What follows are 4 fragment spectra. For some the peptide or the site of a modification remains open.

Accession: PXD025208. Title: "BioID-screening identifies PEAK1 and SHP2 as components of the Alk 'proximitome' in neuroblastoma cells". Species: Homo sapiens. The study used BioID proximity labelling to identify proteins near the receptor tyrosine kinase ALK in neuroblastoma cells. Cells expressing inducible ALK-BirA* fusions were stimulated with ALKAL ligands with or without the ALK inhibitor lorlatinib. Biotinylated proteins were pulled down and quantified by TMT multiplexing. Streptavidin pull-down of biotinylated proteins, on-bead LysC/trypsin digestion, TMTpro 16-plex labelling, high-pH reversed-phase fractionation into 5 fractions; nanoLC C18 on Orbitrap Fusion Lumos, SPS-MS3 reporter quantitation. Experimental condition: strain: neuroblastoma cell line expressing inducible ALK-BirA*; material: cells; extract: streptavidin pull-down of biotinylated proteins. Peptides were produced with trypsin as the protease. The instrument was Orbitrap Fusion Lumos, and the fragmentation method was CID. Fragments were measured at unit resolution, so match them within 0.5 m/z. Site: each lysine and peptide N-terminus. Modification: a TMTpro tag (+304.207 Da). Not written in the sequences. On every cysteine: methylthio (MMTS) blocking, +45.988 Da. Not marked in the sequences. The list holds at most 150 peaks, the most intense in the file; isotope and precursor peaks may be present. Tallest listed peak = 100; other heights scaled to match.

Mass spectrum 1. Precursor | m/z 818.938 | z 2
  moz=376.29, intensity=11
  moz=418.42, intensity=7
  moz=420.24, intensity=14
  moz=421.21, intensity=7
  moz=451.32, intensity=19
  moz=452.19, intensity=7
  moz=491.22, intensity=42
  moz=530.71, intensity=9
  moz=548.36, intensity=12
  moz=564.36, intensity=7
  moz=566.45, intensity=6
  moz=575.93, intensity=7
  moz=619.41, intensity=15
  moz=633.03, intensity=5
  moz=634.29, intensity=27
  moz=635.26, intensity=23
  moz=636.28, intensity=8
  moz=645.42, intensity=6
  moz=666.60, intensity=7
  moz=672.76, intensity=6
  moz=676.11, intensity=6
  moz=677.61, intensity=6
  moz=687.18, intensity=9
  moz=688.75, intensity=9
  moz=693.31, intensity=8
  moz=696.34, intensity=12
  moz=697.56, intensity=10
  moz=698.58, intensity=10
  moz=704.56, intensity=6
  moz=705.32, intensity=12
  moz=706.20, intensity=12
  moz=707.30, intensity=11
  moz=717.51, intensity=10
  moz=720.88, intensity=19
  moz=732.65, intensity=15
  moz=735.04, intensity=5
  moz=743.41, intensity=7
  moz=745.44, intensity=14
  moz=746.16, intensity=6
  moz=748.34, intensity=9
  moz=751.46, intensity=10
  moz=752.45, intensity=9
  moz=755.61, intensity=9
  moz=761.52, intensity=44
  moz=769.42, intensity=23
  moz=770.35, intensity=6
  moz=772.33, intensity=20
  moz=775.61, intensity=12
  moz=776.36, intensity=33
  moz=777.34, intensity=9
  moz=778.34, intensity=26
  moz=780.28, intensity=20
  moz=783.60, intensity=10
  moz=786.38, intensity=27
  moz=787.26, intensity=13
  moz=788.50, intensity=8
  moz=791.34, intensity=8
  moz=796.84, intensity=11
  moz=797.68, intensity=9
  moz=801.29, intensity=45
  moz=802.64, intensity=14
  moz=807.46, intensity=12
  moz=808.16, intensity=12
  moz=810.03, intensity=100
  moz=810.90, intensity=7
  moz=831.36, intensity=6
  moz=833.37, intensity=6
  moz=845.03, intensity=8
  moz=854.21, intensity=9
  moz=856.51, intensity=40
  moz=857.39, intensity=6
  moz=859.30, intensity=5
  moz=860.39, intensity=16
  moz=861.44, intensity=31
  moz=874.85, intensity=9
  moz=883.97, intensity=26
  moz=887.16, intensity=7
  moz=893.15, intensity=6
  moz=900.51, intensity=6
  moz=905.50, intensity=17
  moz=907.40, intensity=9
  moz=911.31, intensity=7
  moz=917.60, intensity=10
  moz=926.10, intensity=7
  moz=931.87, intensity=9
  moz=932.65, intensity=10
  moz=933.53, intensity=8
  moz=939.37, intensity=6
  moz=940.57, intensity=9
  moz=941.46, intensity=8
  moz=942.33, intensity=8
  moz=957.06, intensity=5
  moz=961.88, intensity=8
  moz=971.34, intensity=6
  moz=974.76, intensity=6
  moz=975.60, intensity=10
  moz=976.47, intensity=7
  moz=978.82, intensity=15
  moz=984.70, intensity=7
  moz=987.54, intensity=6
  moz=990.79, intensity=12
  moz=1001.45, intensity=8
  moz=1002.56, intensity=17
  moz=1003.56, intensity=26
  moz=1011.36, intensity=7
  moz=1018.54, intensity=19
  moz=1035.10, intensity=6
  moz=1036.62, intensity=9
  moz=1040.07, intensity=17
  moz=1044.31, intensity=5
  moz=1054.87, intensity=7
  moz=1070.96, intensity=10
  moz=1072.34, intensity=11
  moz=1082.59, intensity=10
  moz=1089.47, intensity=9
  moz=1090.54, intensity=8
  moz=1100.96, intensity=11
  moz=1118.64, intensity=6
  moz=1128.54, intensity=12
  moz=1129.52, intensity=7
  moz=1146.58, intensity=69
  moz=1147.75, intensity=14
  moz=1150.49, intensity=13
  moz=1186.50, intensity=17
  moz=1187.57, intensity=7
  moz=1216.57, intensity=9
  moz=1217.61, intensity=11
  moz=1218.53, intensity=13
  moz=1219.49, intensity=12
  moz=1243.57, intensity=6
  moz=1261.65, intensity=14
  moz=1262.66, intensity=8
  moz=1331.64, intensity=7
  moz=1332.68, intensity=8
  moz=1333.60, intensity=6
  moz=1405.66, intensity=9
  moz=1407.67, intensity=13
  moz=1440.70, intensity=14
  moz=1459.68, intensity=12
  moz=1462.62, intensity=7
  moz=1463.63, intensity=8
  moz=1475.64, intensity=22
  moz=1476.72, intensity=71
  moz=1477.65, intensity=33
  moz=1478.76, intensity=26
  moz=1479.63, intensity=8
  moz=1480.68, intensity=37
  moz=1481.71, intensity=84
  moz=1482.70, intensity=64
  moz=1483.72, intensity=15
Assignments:
y6: 776.36
y7: 905.50
y8: 1018.54
y9: 1146.58
y10: 1261.65
b1: 376.29
b2: 491.22
b3: 619.41
b5: 861.44
b7: 1090.54
b8: 1218.53
b9: 1331.64
b10: 1462.62
y8-17: 1001.45
y9-18: 1128.54
y10-18: 1243.57
precursor-18(2+): 810.03
y6+i: 777.34
y9+i: 1147.75
b8+i: 1219.49
y10+i: 1262.66
b10+i: 1463.63
First choice: ADQIETQQLMR - fairly confident
Cleavages seen: 9 of 10

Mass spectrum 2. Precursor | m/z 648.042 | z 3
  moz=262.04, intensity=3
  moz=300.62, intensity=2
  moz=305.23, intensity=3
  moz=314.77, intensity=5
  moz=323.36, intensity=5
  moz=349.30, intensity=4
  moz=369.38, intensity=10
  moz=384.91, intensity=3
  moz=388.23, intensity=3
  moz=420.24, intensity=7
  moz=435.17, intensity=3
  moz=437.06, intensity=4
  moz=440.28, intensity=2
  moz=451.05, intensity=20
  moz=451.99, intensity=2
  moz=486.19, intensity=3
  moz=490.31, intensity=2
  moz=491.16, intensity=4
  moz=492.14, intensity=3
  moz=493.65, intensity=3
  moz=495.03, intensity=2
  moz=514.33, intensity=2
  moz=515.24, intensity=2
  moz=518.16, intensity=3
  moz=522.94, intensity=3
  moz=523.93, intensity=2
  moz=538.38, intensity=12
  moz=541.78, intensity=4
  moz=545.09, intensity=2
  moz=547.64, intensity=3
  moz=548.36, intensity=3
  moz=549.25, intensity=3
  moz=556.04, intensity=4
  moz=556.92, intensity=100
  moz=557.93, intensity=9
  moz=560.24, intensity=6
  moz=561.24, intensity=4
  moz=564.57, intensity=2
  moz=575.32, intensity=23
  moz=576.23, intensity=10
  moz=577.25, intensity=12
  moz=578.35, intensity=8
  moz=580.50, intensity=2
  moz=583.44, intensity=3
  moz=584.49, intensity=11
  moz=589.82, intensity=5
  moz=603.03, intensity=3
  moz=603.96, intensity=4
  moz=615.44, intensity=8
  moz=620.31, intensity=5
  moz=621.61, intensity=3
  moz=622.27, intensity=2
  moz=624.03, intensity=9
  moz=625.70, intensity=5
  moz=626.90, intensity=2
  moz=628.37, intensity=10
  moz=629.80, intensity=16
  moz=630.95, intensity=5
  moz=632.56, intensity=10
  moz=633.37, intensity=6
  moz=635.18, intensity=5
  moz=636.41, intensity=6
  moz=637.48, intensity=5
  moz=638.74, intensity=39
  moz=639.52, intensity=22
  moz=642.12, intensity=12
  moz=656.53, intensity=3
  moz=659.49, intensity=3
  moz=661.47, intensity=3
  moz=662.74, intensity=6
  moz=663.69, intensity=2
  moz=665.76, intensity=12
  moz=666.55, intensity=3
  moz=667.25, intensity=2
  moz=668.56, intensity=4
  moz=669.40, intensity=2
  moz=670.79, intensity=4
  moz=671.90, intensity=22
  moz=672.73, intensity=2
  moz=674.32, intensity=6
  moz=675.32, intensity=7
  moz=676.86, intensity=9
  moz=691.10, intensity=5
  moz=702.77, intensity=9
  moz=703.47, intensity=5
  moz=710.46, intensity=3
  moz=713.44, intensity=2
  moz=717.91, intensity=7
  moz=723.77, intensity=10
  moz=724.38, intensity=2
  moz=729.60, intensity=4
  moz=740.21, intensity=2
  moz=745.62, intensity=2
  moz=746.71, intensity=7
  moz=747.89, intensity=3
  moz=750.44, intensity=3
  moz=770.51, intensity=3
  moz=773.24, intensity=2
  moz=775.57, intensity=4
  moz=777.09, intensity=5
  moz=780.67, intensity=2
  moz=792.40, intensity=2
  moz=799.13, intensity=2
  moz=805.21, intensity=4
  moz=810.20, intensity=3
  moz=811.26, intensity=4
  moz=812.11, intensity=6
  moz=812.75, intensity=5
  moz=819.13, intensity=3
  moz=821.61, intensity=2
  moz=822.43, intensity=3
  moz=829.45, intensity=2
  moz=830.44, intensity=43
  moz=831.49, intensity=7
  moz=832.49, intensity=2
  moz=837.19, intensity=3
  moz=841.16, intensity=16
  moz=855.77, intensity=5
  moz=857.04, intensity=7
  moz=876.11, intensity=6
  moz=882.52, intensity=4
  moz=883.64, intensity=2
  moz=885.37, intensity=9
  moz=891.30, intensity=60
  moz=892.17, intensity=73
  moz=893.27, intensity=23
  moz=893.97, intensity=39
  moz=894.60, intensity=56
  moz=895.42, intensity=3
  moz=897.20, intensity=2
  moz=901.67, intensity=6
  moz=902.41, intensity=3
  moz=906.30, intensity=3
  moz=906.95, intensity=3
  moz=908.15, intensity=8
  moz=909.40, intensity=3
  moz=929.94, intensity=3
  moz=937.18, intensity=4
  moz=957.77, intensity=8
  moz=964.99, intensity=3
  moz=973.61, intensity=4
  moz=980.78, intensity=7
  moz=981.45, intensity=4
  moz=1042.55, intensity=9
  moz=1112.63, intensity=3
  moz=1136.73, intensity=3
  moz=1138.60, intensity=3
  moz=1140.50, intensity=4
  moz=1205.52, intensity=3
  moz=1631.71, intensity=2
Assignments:
y2: 538.38
y3: 667.25
y4: 830.44
y6: 1042.55
y7: 1205.52
b1(2+): 369.38
b4: 1112.63
b4(2+): 556.92
b5(2+): 638.74
b6(2+): 702.77
b2(2+) or y1: 451.05
b5-17(2+) or b5-18(2+): 629.80
precursor-18(3+): 642.12
y4+i: 831.49
First choice: KYPDYESK - doubtful

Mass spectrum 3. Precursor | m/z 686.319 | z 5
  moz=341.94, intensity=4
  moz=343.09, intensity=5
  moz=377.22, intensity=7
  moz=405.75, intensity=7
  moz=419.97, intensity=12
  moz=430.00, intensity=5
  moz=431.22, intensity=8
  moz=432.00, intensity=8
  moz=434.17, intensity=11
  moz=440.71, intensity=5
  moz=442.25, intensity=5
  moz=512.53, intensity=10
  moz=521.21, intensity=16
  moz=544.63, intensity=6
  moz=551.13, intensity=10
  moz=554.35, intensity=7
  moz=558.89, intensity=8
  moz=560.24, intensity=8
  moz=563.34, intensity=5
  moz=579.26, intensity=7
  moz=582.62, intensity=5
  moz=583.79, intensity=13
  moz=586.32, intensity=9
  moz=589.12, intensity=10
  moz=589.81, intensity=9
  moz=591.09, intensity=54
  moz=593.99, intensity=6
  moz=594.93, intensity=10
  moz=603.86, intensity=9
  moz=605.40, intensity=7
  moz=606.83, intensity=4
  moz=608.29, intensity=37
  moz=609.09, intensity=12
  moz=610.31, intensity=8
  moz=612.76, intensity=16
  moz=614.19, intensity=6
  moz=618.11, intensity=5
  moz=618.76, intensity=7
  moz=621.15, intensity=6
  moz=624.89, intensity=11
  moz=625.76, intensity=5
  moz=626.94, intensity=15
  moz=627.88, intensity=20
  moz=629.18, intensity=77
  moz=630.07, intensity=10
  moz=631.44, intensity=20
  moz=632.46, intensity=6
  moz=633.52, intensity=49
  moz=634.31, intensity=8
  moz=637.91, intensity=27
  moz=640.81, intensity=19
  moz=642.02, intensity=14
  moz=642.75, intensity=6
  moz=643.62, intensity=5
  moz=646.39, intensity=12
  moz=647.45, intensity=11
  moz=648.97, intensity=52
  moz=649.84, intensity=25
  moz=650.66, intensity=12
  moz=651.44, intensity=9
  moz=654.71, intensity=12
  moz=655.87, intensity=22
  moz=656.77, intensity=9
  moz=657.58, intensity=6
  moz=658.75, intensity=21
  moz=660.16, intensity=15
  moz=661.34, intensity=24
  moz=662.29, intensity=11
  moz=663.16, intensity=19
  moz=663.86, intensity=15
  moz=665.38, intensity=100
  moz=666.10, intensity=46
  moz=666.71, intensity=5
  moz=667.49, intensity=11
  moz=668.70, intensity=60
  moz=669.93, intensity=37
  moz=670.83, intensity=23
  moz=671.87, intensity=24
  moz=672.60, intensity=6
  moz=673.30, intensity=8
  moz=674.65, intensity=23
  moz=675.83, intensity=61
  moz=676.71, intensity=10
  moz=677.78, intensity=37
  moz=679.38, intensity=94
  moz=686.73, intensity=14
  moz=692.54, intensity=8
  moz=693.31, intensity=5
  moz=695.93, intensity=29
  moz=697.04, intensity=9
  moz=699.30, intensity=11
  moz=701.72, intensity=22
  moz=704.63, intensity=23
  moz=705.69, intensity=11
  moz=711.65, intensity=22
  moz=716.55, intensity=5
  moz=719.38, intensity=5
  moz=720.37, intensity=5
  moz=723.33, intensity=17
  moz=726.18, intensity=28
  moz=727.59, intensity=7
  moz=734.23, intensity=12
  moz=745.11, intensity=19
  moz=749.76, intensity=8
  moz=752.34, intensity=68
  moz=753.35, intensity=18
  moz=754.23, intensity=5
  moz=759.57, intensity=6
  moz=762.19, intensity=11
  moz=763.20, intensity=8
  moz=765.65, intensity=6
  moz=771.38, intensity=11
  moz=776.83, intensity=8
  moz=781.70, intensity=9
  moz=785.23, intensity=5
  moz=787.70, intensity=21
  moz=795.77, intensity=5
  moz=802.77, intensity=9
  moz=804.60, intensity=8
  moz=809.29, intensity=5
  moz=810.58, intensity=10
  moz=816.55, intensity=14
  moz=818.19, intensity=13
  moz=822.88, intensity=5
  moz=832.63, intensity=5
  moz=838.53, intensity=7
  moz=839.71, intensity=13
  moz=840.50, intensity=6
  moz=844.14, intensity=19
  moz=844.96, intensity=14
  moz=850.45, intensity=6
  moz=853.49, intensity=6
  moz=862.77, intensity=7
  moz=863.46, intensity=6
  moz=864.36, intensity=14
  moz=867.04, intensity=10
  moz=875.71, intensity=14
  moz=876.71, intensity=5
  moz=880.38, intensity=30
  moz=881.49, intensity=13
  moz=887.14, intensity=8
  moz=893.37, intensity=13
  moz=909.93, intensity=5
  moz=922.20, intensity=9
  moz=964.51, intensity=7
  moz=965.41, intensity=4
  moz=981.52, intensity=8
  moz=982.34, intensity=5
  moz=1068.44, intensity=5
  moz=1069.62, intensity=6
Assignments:
y4: 434.17
y5: 521.21
y6: 608.29
y7: 665.38
y8: 752.34
y9: 880.38
y10: 981.52
y11: 1068.44
y21(3+): 677.78
b1: 442.25
b5: 838.53
b10(2+) or y20(3+): 648.97
y6+i: 609.09
y8+i: 753.35
y9+i: 881.49
y10+i: 982.34
First choice: HGTTHGQTGDTSGHSQSGHGQSTQSGSSTTGR - fairly confident
Cleavages seen: 11 of 31

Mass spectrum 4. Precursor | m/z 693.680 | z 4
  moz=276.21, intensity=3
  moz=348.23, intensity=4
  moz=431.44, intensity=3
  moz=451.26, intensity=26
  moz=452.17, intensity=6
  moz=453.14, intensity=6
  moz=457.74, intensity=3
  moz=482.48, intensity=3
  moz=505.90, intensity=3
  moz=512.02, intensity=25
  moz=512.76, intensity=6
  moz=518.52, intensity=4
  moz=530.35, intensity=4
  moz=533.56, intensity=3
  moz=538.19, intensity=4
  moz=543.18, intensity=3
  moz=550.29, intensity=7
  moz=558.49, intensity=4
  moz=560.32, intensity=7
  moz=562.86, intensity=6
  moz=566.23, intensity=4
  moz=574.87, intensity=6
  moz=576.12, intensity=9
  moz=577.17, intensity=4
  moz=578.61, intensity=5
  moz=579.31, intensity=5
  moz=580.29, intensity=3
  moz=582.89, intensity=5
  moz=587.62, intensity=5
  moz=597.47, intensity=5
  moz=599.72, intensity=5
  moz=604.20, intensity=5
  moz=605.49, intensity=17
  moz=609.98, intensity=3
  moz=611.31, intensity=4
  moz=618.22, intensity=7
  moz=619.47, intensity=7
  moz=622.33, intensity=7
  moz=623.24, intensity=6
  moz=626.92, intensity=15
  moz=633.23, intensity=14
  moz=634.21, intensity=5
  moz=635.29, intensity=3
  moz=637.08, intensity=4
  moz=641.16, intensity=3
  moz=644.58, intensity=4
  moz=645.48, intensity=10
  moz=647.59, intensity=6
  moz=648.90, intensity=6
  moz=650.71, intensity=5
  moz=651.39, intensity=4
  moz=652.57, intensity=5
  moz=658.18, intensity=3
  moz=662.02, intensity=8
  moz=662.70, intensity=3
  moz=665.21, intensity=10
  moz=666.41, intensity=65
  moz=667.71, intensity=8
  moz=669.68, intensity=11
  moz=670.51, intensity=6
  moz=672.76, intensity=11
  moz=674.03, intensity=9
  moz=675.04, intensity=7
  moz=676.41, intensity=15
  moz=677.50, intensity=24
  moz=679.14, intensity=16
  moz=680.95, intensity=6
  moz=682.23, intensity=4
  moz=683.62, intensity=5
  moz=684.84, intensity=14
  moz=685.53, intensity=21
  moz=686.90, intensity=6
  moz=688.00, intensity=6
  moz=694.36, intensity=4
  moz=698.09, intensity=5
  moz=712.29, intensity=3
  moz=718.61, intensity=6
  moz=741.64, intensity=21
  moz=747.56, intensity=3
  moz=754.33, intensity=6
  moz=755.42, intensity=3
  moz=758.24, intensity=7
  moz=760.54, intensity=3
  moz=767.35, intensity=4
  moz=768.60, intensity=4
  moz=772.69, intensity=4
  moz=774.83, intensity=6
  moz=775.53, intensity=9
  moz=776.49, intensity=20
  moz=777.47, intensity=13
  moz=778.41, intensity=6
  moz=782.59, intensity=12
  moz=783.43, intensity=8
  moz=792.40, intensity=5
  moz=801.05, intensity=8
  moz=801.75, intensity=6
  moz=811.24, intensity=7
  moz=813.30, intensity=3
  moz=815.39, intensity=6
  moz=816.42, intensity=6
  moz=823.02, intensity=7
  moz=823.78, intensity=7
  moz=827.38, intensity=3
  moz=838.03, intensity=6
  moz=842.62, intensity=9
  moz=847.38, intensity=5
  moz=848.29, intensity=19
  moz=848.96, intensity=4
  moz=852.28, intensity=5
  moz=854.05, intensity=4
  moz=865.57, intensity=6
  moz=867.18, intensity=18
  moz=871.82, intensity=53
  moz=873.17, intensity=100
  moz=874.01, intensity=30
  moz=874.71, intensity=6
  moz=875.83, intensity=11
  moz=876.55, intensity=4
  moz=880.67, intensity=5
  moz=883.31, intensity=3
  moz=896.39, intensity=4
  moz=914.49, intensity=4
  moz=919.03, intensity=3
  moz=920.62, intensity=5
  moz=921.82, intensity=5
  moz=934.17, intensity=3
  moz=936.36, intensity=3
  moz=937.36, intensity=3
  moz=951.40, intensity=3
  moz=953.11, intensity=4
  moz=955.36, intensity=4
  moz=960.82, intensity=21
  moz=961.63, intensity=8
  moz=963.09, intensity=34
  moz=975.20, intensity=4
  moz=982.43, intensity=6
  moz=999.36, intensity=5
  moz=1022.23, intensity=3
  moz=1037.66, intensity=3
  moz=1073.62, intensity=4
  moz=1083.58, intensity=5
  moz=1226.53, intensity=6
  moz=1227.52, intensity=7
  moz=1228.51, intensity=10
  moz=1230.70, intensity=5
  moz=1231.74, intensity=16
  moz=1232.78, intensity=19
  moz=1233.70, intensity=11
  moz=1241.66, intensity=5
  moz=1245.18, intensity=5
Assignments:
y1: 451.26
y2: 550.29
y3: 679.14
y4: 776.49
y6(2+): 669.68
y10(2+): 875.83
b4(2+): 512.02
b6(2+): 633.23
b9(2+): 782.59
b10(3+): 666.41
b12(3+): 741.64
y1+i: 452.17
y4+i: 777.47
First choice: AVKDELLGEKPEVK - fairly confident
Cleavages seen: 8 of 13